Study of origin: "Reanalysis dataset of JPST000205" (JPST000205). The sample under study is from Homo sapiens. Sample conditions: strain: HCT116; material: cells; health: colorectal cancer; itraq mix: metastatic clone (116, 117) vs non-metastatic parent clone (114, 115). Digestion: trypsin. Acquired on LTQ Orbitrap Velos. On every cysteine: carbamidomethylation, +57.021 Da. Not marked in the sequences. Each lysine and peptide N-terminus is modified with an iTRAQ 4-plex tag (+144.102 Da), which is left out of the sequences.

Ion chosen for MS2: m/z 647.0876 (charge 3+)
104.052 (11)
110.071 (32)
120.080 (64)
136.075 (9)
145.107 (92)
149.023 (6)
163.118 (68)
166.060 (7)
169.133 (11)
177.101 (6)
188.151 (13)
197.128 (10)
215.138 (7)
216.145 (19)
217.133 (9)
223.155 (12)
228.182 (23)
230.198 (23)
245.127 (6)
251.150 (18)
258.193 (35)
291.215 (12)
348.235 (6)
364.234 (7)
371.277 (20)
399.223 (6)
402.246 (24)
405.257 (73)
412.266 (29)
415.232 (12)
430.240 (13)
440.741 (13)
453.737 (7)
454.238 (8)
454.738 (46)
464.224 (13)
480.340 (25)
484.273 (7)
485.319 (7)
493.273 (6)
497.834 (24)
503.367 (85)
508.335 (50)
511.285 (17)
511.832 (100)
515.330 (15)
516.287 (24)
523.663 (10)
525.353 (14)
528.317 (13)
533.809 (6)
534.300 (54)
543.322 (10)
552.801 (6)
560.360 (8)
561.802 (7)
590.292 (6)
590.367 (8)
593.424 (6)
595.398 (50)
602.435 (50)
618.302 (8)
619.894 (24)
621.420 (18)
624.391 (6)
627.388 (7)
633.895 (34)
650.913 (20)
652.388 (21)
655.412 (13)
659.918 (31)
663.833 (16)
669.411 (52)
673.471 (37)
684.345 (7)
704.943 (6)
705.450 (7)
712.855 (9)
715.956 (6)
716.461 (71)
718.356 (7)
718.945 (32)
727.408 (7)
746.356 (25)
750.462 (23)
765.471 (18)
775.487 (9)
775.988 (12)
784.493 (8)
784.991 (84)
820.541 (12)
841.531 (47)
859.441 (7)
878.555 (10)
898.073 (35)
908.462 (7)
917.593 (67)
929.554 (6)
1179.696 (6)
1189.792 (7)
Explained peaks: [(291.215, "y1"), (503.367, "y3"), (602.435, "y4"), (673.471, "y5"), (820.541, "y6"), (917.593, "y7"), (1189.792, "y8"), (595.398, "y8++"), (659.918, "y9++"), (716.461, "y10++"), (784.991, "y11++"), (523.663, "y11+++"), (841.531, "y12++"), (258.193, "b1"), (371.277, "b2"), (508.335, "b3"), (621.420, "b4"), (750.462, "b5"), (511.832, "b6++"), (560.360, "b7++"), (633.895, "b8++"), (669.411, "b9++"), (718.945, "b10++"), (775.487, "b11++"), (650.913, "y9-H2O++"), (775.988, "y11-H2O++"), (230.198, "a1"), (480.340, "a3"), (593.424, "a4"), (217.133, "int PF-CO"), (223.155, "int IH-CO"), (245.127, "int PF"), (251.150, "int IH"), (364.234, "int IHL"), (402.246, "int EK"), (415.232, "int PFAV"), (493.273, "int IHLE"), (515.330, "int LEK"), (528.317, "int PFAVL"), (627.388, "int PFAVLV"), (652.388, "int HLEK"), (110.071, "imm(H)"), (120.080, "imm(F)")]
Best candidate: IIHLEKPFAVLVK, very high
Cleavages seen: 12 of 12 | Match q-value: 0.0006 | Organism: Homo sapiens | Residues whose order the peaks leave open: none